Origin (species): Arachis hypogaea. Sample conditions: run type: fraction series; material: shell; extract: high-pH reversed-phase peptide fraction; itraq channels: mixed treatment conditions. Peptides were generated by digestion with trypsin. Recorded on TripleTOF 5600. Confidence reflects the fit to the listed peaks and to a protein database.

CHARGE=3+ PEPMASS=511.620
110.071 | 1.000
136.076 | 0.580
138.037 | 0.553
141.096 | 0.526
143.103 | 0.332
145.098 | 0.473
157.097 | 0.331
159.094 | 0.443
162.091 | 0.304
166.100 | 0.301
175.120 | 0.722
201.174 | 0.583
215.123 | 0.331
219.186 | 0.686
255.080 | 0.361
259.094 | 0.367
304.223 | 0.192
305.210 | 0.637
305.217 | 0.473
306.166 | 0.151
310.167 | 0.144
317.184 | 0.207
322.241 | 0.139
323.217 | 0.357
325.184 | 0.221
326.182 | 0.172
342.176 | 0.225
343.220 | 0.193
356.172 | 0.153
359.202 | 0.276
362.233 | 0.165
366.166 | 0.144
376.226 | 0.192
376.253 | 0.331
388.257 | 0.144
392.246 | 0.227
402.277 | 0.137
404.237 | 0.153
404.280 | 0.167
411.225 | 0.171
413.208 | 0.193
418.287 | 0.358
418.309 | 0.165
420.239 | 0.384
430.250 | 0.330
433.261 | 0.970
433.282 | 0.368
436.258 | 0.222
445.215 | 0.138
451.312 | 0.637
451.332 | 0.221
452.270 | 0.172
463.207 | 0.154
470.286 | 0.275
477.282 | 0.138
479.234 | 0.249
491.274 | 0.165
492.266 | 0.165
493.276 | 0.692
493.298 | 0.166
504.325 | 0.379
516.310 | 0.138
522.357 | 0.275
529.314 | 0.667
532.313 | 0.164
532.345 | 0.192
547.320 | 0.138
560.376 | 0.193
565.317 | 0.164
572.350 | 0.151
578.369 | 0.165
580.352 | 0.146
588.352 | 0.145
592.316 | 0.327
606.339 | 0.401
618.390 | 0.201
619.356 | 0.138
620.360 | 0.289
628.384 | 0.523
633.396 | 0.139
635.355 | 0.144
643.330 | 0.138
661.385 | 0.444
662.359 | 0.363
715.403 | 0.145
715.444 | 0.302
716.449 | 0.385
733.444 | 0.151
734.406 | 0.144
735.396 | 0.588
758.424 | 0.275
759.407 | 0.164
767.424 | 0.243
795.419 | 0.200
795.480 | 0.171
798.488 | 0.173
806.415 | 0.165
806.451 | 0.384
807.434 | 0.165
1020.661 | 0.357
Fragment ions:
175.120 y1
359.202 y3
430.250 y4
529.314 y5
628.384 y6
798.488 y8
436.258 b1
493.276 b2
735.396 b4
806.451 b5
342.176 y3-NH3
413.208 y4-NH3
588.352 b3-H2O
578.369 a3
305.217 cleaved tag
ID: (itraq8)-MGIEAVVVAPSR (99%)
Molecular formula: C60[13C]7H117N18[15N]O19S
Monoisotopic mass: 1531.8699 Da
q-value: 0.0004
Precursor neutral mass: 1531.838 Da
Order not fixed by the main ion series: I3-E4, P10-S11